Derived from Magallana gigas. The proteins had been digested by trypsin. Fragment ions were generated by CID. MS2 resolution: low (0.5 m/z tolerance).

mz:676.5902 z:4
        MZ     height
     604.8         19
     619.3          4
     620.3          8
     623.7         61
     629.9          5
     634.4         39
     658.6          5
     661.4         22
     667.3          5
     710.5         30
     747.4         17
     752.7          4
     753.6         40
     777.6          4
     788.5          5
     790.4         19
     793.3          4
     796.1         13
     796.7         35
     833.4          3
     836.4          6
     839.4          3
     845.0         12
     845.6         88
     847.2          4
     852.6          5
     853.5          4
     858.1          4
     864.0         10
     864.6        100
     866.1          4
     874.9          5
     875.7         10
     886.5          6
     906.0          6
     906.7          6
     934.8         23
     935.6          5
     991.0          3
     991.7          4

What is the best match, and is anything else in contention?
LGFEEFLGPEHDGYIITSYKYPK
Estimated probability: 0.99
Other candidates: nothing close

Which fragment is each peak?
y7 886.5, y15 2+ 906.0, y16 2+ 934.8, y16 3+ 623.7, y17 2+ 991.0, y17 3+ 661.4, b7 836.4, b14 2+ 796.7